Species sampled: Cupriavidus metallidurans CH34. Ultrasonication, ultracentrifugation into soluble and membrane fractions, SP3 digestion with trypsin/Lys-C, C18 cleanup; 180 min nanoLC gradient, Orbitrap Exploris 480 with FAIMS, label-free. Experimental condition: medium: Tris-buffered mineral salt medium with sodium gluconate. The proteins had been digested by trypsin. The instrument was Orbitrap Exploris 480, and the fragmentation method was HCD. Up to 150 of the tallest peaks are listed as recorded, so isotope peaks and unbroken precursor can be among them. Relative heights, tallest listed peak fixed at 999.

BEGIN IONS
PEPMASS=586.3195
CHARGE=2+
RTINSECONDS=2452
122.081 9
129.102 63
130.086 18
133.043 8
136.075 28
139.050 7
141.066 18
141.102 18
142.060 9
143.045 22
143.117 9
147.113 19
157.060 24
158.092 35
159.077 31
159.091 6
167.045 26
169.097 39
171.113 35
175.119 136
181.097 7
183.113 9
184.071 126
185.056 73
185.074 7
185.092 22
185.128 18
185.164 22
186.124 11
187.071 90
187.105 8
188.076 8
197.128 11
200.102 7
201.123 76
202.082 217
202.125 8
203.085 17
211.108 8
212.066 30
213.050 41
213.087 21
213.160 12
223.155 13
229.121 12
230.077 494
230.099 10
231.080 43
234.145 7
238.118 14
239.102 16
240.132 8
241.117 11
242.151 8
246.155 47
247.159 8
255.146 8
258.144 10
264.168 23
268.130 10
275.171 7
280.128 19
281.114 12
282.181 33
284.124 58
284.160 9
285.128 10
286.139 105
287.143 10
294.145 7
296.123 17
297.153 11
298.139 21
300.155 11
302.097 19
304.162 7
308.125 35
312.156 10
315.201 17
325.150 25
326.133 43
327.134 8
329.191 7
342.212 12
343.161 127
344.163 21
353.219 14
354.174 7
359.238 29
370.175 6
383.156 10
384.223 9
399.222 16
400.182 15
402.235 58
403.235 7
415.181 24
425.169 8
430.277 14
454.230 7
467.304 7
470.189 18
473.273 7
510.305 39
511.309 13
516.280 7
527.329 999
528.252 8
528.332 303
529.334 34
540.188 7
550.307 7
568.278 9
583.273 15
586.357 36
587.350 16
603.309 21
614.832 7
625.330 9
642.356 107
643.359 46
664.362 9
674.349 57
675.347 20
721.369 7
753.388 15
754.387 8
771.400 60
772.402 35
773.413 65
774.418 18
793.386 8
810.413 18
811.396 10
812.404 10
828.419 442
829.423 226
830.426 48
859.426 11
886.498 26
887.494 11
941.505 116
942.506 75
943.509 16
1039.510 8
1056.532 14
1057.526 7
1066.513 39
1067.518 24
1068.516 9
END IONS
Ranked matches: {"DAVLVASNPASK": "high"}
Modifications: none
Elemental formula: C50H86N14O18
Precursor error: -0.0 ppm
Intensity explained: 11%
Bonds covered: 9 of 11
Protein match: Periplasmic L-asparaginase II (ansB, Q1LN10)
Position in protein: 181-192
Protein's organism: Cupriavidus metallidurans
Neutral mass: 1170.624 Da
Residues whose order the peaks leave open: D1-A2, P9-A10
Ions assigned: 129.102 = y1-H2O | 130.086 = y1-NH3 | 147.113 = y1 | 159.077 = a2 | 187.071 = b2 | 188.076 = b2 M+1 | 234.145 = y2 | 258.144 = a3 | 268.130 = b3-H2O | 286.139 = b3 | 287.143 = b3 M+1 | 384.223 = y4-H2O | 399.222 = b4 | 402.235 = y4 | 403.235 = y4 M+1 | 516.280 = y5 | 603.309 = y6 | 674.349 = y7 | 675.347 = y7 M+1 | 773.413 = y8 | 774.418 = y8 M+1 | 886.498 = y9 | 887.494 = y9 M+1